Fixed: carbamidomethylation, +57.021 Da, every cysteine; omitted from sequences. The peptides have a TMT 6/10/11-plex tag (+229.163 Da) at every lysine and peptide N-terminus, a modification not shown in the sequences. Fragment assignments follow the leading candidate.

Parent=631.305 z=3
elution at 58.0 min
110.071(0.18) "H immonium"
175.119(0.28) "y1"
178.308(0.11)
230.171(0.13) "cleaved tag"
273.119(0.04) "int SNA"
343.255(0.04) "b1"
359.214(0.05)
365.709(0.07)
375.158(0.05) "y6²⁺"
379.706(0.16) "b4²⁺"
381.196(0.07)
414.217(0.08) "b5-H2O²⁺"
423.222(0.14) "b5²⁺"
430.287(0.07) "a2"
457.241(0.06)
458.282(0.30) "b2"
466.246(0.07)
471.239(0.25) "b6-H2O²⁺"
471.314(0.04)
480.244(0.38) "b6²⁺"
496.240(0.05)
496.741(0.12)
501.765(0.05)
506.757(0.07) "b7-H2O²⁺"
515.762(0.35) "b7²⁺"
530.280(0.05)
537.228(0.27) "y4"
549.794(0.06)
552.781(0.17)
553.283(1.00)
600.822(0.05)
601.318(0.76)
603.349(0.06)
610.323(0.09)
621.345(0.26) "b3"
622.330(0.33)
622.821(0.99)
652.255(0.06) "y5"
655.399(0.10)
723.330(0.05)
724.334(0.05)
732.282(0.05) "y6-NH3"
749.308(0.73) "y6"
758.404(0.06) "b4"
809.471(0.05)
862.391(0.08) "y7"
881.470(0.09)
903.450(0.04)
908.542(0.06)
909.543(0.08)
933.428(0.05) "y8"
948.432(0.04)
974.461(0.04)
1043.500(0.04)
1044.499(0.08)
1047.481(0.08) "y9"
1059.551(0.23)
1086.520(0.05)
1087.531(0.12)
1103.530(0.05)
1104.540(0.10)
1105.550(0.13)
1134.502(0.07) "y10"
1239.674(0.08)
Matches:
#1 IDYHSNAIPDMACR: very high
Mods: only the fixed ones; Elemental formula: C77[13C]4H127N22[15N]O25S2; Backbone bonds with an ion: 11 of 13; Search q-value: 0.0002

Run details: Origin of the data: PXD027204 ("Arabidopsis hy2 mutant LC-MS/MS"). The biological material was derived from Arabidopsis thaliana. Conditions of this sample: strain: Col-4; material: seedlings; genotype: wild type; medium: half-strength Murashige and Skoog, 1% sucrose, agar; fraction: 5. Enzyme used for proteolysis: trypsin. Mass spectrometer Orbitrap Fusion Lumos, fragmentation HCD.